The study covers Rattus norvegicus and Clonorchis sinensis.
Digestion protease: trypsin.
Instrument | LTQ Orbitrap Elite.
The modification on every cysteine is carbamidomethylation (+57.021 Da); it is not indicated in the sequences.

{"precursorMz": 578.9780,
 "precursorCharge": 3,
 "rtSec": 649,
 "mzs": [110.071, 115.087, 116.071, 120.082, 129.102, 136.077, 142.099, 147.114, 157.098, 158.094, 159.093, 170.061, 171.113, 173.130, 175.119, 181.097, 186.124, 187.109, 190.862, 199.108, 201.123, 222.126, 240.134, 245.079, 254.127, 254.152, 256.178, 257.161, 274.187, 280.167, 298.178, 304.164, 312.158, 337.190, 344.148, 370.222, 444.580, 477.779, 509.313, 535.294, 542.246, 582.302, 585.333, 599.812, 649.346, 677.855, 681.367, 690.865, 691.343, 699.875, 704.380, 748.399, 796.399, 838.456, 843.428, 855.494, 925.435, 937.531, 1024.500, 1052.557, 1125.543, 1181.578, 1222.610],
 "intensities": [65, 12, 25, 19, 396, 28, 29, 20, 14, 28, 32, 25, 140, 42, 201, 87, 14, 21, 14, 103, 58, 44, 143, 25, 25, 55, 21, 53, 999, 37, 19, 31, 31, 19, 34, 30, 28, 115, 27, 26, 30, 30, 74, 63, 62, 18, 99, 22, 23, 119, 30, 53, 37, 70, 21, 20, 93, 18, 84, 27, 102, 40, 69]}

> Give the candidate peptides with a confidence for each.
[Gln->pyro-Glu]-QKPTVEDVGGRPVDVR [0.99]

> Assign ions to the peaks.
274.187 = y2; 129.102 = internal VG-CO; 175.119 = y1; 240.134 = b2; 171.113 = internal PT-CO; 699.875 = y13++; 477.779 = y9++; 199.108 = internal PT; 181.097 = internal PT-H2O; 585.333 = y5; 838.456 = y8-NH3; 599.812 = y11++; 649.346 = y12++; 201.123 = internal TV; 257.161 = y2-NH3; 748.399 = y14++; 222.126 = b2-H2O; 173.130 = internal TV-CO; 1181.578 = y11-NH3; 280.167 = internal PTV-H2O; 344.148 = internal VED; 312.158 = internal PVD; 542.246 = internal PTVED; 370.222 = internal VGGR; 158.094 = y1-NH3; 1052.557 = y10-NH3; 535.294 = y10++; 245.079 = internal ED; 690.865 = y13-H2O++; 256.178 = y2-H2O; 298.178 = internal PTV; 337.190 = b3; 937.531 = y9-NH3; 157.098 = internal VG

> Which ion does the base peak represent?
The peak at m/z 274.187 comes from y2, that is, the last 2 residues (VR), charge 1+.

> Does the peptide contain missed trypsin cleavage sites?
No site was missed.

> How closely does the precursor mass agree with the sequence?
Theoretical m/z = 578.9760, thus error = +3.5 ppm.